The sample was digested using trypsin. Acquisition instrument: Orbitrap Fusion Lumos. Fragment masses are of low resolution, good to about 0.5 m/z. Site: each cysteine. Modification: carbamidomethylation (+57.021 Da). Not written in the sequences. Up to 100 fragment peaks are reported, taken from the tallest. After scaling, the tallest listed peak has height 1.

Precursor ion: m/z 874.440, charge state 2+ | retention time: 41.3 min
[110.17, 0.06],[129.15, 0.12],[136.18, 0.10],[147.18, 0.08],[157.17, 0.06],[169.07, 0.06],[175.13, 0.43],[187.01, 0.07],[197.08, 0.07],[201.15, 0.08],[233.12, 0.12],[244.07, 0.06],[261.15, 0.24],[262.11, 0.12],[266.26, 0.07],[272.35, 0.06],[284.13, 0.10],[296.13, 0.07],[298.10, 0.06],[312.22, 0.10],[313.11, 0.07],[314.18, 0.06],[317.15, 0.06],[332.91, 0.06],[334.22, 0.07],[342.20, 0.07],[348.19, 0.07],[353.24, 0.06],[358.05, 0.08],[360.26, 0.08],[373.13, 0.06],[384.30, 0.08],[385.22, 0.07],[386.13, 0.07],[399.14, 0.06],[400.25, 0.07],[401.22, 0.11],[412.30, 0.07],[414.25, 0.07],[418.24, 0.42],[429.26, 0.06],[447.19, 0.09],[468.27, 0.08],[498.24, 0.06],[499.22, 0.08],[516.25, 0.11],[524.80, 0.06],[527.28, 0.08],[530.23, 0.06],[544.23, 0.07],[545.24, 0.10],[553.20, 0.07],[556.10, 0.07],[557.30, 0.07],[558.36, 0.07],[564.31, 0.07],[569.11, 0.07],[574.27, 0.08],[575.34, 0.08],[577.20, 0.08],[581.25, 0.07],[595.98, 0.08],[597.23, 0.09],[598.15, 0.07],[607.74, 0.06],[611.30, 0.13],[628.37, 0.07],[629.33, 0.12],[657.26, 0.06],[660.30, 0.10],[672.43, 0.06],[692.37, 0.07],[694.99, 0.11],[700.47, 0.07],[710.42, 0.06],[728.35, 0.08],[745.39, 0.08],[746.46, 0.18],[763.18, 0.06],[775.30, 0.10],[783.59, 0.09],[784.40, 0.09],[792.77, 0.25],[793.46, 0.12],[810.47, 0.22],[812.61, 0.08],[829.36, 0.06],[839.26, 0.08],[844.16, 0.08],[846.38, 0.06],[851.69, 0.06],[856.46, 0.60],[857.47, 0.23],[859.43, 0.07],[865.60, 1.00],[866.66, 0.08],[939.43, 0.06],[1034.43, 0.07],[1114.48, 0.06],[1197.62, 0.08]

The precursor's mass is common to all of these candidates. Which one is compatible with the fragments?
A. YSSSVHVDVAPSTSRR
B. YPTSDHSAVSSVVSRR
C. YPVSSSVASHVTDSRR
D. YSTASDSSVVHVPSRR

Option C.

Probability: 99%
Interpreted peaks:
110.17 imm(H)
157.17 y1-H2O
175.13 y1
233.12 a2
261.15 b2
342.20 b3-H2O
360.26 b3
400.25 y3-H2O
401.22 y3-NH3
418.24 y3
429.26 b4-H2O
447.19 b4
516.25 b5-H2O or y4-NH3
692.37 a7
694.99 y13²⁺
865.60 precursor-H2O²⁺
939.43 y8-H2O
1114.48 b11